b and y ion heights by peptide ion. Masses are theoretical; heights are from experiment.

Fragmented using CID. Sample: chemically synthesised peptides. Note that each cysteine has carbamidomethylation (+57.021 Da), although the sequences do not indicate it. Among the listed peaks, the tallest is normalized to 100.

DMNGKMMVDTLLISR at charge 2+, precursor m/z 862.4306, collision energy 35
(262.151 5) (y_2)
(361.118 3) (b_3)
(375.235 11) (y_3)
(409.243 2) (y_7²⁺)
(418.139 9) (b_4)
(488.319 16) (y_4)
(511.709 3) (b_9²⁺)
(524.297 1) (y_9²⁺)
(546.234 8) (b_5)
(562.233 4) (b_10²⁺)
(589.817 3) (y_10²⁺)
(601.403 7) (y_5)
(618.775 3) (b_11²⁺)
(653.865 6) (y_11²⁺)
(675.317 6) (b_12²⁺)
(677.275 20) (b_6)
(682.375 8) (y_12²⁺)
(702.451 41) (y_6)
(731.859 6) (b_13²⁺)
(739.397 19) (y_13²⁺)
(775.375 6) (b_14²⁺)
(804.917 37) (y_14²⁺)
(808.315 14) (b_7)
(817.478 43) (y_7)
(907.383 15) (b_8)
(916.546 37) (y_8)
(1022.410 17) (b_9)
(1047.587 68) (y_9)
(1123.458 3) (b_10)
(1178.627 100) (y_10)
(1236.542 4) (b_11)
(1306.722 5) (y_11)
(1349.626 5) (b_12)
(1363.744 8) (y_12)
(1462.710 7) (b_13)
(1477.786 2) (y_13)
(1549.742 3) (b_14)

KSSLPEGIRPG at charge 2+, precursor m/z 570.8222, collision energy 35
(173.092 1) (y_2)
(216.134 4) (b_2)
(329.193 6) (y_3)
(363.201 5) (y_7²⁺)
(416.250 13) (b_4)
(419.743 2) (y_8²⁺)
(442.277 3) (y_4)
(484.780 11) (b_9²⁺)
(499.299 15) (y_5)
(513.303 2) (b_5)
(533.306 2) (b_10²⁺)
(628.341 3) (y_6)
(642.346 5) (b_6)
(725.394 100) (y_7)
(812.451 3) (b_8)
(838.478 7) (y_8)
(925.510 16) (y_9)
(968.552 2) (b_9)
(1012.542 32) (y_10)

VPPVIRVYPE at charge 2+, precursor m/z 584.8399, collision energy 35
(197.128 8) (b_2)
(245.113 16) (y_2)
(408.177 4) (y_3)
(462.787 4) (b_8²⁺)
(486.779 20) (y_8²⁺)
(506.334 4) (b_5)
(507.245 4) (y_4)
(511.313 10) (b_9²⁺)
(535.306 100) (y_9²⁺)
(663.346 4) (y_5)
(761.503 4) (b_7)
(776.430 4) (y_6)
(875.499 2) (y_7)
(924.567 28) (b_8)
(972.551 82) (y_8)
(1021.619 2) (b_9)

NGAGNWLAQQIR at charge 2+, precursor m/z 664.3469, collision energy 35
(243.109 8) (b_3)
(288.203 12) (y_2)
(300.130 3) (b_4)
(414.173 5) (b_5)
(416.262 30) (y_3)
(457.764 4) (y_7²⁺)
(514.785 2) (y_8²⁺)
(543.296 3) (y_9²⁺)
(544.320 52) (y_4)
(578.815 10) (y_10²⁺)
(600.253 12) (b_6)
(607.325 16) (y_11²⁺)
(615.357 100) (y_5)
(713.337 7) (b_7)
(728.441 80) (y_6)
(784.374 5) (b_8)
(912.432 7) (b_9)
(914.521 36) (y_7)
(1028.564 11) (y_8)
(1040.491 6) (b_10)
(1085.585 40) (y_9)
(1153.575 16) (b_11)
(1156.622 3) (y_10)

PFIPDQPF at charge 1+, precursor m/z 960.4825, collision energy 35
(358.213 5) (b_3)
(391.198 4) (y_3)
(455.265 1) (b_4)
(506.225 4) (y_4)
(570.292 8) (b_5)
(603.277 100) (y_5)
(698.351 68) (b_6)
(716.361 20) (y_6)
(795.404 4) (b_7)

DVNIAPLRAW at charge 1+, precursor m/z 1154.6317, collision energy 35
(642.372 4) (y_5)
(713.409 4) (y_6)
(826.493 4) (y_7)
(879.505 13) (b_8)
(940.536 4) (y_8)
(950.542 7) (b_9)
(1039.605 100) (y_9)

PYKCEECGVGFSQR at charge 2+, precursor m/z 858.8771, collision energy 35
(261.123 4) (b_2)
(303.178 2) (y_2)
(389.218 9) (b_3)
(390.210 17) (y_3)
(537.278 9) (y_4)
(549.249 8) (b_4)
(594.299 70) (y_5)
(664.772 1) (y_11²⁺)
(678.292 11) (b_5)
(693.368 9) (y_6)
(707.792 2) (b_12²⁺)
(728.819 100) (y_12²⁺)
(750.389 30) (y_7)
(807.334 20) (b_6)
(810.351 28) (y_13²⁺)
(910.420 45) (y_8)
(967.365 12) (b_7)
(1024.386 6) (b_8)
(1039.463 34) (y_9)
(1123.455 36) (b_9)
(1168.505 33) (y_10)
(1180.476 6) (b_10)
(1327.545 13) (b_11)
(1328.536 69) (y_11)
(1414.577 2) (b_12)
(1456.631 7) (y_12)
(1542.635 5) (b_13)

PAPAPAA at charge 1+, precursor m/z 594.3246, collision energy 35
(169.097 2) (b_2)
(258.145 33) (y_3)
(266.150 8) (b_3)
(337.187 39) (b_4)
(426.235 100) (y_5)
(434.240 2) (b_5)
(497.272 6) (y_6)
(505.277 12) (b_6)

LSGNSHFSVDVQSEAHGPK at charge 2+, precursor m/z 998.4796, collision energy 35
(301.187 15) (y_3)
(372.188 5) (b_4)
(438.246 20) (y_4)
(509.283 27) (y_5)
(596.279 45) (b_6)
(638.326 5) (y_6)
(700.844 2) (y_13²⁺)
(725.358 58) (y_7)
(743.347 67) (b_7)
(744.342 50) (b_14²⁺)
(769.373 48) (y_14²⁺)
(812.889 15) (y_15²⁺)
(830.379 20) (b_8)
(853.416 48) (y_8)
(869.911 8) (y_16²⁺)
(876.900 10) (b_17²⁺)
(929.448 48) (b_9)
(952.485 95) (y_9)
(1044.474 73) (b_10)
(1067.512 95) (y_10)
(1143.543 25) (b_11)
(1166.580 25) (y_11)
(1253.612 100) (y_12)
(1271.601 15) (b_12)
(1400.680 50) (y_13)
(1487.676 10) (b_14)
(1537.739 15) (y_14)
(1558.713 10) (b_15)
(1695.772 10) (b_16)
(1752.794 2) (b_17)

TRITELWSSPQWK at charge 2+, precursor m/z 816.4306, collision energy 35
(258.156 4) (b_2)
(333.192 34) (y_2)
(357.711 3) (b_6²⁺)
(366.687 2) (y_6²⁺)
(371.240 2) (b_3)
(450.751 3) (b_7²⁺)
(459.727 1) (y_7²⁺)
(461.251 4) (y_3)
(472.288 5) (b_4)
(494.267 1) (b_8²⁺)
(516.269 4) (y_8²⁺)
(537.783 2) (b_9²⁺)
(558.303 76) (y_4)
(586.309 6) (b_10²⁺)
(601.330 36) (b_5)
(631.314 3) (y_10²⁺)
(645.336 25) (y_5)
(650.338 5) (b_11²⁺)
(687.856 5) (y_11²⁺)
(714.414 48) (b_6)
(732.367 52) (y_6)
(743.378 28) (b_12²⁺)
(765.907 3) (y_12²⁺)
(900.494 69) (b_7)
(918.447 35) (y_7)
(987.526 36) (b_8)
(1031.531 31) (y_8)
(1074.558 100) (b_9)
(1160.573 7) (y_9)
(1171.611 3) (b_10)
(1261.621 14) (y_10)
(1299.669 86) (b_11)
(1374.705 9) (y_11)
(1485.749 24) (b_12)

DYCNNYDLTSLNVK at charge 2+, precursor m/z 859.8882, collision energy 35
(246.181 2) (y_2)
(279.098 3) (b_2)
(360.224 26) (y_3)
(439.128 11) (b_3)
(473.308 14) (y_4)
(553.171 4) (b_4)
(560.340 66) (y_5)
(661.388 72) (y_6)
(667.214 19) (b_5)
(720.843 100) (y_12²⁺)
(774.472 29) (y_7)
(802.375 13) (y_13²⁺)
(830.277 32) (b_6)
(889.499 84) (y_8)
(945.304 10) (b_7)
(1052.562 45) (y_9)
(1058.388 26) (b_8)
(1159.436 27) (b_9)
(1166.605 25) (y_10)
(1246.468 5) (b_10)
(1280.648 34) (y_11)
(1359.552 13) (b_11)
(1440.679 5) (y_12)
(1473.595 7) (b_12)
(1572.663 13) (b_13)

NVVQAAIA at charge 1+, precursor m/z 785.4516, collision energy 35
(441.246 2) (b_4)
(473.272 2) (y_5)
(512.283 4) (b_5)
(572.340 2) (y_6)
(583.320 24) (b_6)
(696.404 100) (b_7)

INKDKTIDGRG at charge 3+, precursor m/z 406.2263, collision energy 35
(228.134 11) (b_2)
(259.140 8) (y_5²⁺)
(289.162 58) (y_3)
(300.179 26) (b_5²⁺)
(309.664 13) (y_6²⁺)
(350.703 13) (b_6²⁺)
(356.229 3) (b_3)
(373.711 8) (y_7²⁺)
(431.225 18) (y_8²⁺)
(464.759 8) (b_8²⁺)
(471.256 8) (b_4)
(495.272 100) (y_9²⁺)
(517.273 18) (y_5)
(552.294 100) (y_10²⁺)
(599.351 26) (b_5)
(618.321 8) (y_6)
(700.399 5) (b_6)
(746.416 3) (y_7)